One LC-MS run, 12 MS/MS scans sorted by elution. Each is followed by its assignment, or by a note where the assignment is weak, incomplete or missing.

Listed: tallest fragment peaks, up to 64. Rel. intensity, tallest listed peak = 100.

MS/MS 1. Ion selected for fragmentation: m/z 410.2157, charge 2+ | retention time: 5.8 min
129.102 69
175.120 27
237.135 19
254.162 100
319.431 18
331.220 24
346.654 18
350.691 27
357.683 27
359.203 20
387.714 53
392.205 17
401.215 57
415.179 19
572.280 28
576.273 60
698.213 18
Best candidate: no confident match

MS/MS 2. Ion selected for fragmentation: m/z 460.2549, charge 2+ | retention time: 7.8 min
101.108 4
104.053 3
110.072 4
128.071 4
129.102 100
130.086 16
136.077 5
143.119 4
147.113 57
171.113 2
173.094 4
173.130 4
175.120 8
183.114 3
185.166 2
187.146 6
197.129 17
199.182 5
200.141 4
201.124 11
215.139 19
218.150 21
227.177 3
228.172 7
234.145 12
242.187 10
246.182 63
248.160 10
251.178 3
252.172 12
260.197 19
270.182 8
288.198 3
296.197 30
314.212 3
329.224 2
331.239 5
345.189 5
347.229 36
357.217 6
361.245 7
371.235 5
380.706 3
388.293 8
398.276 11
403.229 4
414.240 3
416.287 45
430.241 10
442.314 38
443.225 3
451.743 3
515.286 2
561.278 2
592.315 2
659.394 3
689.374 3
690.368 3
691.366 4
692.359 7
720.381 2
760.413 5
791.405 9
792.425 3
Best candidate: unassigned

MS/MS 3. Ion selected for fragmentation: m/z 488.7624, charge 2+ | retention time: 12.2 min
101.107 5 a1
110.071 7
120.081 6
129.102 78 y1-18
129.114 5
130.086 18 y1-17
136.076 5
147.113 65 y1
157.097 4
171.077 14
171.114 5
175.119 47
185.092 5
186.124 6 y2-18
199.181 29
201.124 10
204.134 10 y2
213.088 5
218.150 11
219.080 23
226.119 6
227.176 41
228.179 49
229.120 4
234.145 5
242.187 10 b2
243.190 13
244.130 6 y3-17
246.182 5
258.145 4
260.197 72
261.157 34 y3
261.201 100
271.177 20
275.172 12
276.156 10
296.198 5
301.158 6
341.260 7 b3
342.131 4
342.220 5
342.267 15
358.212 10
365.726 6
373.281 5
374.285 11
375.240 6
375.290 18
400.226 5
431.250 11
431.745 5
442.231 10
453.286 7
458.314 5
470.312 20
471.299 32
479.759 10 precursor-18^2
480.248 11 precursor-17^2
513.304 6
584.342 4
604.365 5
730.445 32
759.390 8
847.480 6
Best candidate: KIVEDMGGK [45%]; or another sequence or form [55%]

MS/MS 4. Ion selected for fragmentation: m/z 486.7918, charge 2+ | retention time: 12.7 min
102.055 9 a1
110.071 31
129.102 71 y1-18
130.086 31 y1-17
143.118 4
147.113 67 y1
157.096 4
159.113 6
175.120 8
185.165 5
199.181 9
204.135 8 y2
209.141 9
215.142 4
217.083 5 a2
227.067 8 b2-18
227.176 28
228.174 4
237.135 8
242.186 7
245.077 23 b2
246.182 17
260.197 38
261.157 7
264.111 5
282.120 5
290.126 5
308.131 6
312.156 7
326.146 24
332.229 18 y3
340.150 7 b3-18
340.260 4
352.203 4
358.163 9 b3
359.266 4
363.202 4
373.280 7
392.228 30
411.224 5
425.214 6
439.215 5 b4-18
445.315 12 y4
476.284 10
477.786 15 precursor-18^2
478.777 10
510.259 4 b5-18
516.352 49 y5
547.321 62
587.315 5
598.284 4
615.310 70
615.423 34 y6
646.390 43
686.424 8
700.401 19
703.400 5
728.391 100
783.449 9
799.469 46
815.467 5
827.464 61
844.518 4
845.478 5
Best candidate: EDIVAIKGK [99%]
Modifications: none
Calculated monoisotopic mass: 971.5651 Da
Bond coverage: 7 of 8
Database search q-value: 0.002
Source protein: Aspartate--tRNA(Asp/Asn) ligase (aspS, Q6LWU0)
Taxon: Methanococcus maripaludis

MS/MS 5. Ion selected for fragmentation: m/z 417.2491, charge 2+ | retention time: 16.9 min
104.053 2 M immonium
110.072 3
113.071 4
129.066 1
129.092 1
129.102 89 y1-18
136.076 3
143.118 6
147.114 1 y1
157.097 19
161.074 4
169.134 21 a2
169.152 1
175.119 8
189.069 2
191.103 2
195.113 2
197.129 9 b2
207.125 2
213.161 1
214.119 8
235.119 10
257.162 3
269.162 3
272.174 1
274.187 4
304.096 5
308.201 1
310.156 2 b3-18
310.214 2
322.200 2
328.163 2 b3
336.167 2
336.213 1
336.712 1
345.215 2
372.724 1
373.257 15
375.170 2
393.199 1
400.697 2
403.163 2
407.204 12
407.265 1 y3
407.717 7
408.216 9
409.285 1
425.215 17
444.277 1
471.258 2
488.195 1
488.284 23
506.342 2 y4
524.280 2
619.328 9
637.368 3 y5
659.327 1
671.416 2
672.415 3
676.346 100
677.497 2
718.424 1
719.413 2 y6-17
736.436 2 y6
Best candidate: PVMVLFK [60%]; or another sequence or form [40%]

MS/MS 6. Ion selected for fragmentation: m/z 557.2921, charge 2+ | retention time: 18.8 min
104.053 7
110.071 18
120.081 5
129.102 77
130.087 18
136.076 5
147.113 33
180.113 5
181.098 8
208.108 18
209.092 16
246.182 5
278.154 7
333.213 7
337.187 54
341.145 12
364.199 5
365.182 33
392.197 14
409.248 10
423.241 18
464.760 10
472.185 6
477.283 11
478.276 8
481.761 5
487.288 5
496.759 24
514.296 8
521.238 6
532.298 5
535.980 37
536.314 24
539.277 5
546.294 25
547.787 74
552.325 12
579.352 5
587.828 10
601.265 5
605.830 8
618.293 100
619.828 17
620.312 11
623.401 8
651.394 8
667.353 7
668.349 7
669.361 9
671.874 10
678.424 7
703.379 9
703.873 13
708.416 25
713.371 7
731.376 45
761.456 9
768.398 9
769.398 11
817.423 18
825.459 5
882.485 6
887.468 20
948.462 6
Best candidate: not identified

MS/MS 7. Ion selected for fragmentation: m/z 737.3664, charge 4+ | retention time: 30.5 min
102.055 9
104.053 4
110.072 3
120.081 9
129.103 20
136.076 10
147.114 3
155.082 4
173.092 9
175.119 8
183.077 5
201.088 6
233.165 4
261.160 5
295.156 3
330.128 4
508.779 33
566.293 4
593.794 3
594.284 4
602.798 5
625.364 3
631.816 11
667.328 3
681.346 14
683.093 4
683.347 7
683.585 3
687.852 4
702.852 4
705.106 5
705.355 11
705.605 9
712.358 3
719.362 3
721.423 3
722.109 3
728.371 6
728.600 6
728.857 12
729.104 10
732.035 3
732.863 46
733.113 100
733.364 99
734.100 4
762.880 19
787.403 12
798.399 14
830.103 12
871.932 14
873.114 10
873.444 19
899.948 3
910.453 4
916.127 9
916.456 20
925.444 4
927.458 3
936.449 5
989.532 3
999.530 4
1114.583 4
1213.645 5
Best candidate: unassigned

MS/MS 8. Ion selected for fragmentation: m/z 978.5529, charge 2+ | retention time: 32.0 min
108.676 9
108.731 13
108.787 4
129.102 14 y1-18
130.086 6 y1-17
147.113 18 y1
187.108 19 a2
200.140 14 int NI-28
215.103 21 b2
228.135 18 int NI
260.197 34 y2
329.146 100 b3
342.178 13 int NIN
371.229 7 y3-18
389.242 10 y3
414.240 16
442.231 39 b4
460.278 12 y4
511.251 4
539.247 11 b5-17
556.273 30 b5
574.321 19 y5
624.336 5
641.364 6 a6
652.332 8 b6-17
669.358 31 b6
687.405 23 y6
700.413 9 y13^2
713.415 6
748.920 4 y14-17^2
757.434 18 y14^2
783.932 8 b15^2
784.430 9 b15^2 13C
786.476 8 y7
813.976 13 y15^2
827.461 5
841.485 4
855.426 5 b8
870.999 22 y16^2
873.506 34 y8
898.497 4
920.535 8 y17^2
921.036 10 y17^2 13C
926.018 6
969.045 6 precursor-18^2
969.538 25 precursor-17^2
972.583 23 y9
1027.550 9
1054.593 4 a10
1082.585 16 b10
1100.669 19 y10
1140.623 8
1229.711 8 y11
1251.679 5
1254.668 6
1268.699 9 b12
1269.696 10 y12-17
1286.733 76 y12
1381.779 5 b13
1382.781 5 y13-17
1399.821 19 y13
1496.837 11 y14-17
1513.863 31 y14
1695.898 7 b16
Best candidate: DVNINIGEKVSVLNAEIK at M+1 [90%]
Modifications: none
Calculated monoisotopic mass: 1954.0735 Da
Bond coverage: 17 of 17

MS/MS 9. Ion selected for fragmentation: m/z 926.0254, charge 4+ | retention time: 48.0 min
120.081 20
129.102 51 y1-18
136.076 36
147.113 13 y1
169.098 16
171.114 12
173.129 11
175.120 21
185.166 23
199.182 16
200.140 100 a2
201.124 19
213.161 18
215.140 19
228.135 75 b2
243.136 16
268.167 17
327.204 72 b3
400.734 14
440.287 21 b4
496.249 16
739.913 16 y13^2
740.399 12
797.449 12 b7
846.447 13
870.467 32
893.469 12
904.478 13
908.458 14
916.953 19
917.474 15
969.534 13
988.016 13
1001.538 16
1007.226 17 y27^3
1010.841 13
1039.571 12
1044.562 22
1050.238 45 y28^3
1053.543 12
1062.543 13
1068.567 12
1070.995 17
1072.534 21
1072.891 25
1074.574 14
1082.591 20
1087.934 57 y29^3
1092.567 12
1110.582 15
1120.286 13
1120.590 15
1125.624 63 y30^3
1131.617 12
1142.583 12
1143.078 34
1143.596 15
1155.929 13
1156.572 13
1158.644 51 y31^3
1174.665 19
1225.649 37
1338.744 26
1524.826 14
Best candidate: NIVLLEDVDNLDIKGDKSKIHQVLSNLIENAIK [90%]
Modifications: none
Calculated monoisotopic mass: 3700.0411 Da
Bond coverage: 8 of 32
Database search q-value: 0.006
Source protein: histidine kinase (MMP1120, Q6LY71)
Taxon: Methanococcus maripaludis

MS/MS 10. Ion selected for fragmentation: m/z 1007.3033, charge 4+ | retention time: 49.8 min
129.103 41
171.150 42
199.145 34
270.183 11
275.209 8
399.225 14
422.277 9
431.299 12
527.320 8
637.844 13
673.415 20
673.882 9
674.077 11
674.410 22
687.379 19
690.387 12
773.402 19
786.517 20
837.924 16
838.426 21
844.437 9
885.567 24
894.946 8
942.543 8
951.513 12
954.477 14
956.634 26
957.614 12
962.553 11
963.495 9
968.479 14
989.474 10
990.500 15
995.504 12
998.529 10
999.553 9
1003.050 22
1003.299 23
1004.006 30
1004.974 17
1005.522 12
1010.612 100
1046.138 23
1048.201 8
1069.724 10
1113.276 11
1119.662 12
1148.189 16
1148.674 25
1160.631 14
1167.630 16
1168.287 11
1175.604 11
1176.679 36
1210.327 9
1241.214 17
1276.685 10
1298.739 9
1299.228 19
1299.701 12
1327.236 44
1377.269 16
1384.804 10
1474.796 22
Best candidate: none found

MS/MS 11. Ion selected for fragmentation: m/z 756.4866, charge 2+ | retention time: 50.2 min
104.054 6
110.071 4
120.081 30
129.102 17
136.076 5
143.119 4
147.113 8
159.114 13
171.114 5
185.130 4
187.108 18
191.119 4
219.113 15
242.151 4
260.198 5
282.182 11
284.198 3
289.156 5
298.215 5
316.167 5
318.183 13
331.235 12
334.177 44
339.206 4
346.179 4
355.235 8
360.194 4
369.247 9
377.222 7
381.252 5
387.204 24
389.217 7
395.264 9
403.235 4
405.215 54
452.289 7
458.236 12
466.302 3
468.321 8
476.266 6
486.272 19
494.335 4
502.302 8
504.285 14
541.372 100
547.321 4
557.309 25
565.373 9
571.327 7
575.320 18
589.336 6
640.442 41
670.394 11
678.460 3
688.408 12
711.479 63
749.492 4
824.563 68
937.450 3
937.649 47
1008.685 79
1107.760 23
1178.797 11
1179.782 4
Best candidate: no confident match

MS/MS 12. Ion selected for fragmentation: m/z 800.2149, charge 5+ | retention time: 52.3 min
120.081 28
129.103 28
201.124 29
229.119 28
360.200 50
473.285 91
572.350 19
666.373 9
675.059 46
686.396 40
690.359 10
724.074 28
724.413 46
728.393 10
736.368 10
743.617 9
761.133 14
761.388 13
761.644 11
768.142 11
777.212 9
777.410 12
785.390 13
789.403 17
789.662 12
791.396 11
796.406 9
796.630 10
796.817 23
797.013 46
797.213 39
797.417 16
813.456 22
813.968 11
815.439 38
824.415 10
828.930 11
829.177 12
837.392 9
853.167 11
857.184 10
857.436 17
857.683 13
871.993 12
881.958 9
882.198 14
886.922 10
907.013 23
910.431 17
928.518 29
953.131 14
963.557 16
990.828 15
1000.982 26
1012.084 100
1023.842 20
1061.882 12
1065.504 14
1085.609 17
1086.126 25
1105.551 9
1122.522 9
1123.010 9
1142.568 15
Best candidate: no reliable match

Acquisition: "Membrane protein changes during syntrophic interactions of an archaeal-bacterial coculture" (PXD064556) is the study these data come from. The study's record names Nitratidesulfovibrio vulgaris str. Hildenborough and Methanococcus maripaludis S2. Experimental condition: treatment: monoculture; material: whole cells; medium: CCMA medium, anaerobic, 37 °C; time: stationary phase. Cleaved with trypsin. The peptide ions were fragmented by HCD; the mass spectrometer was Orbitrap Exploris 480.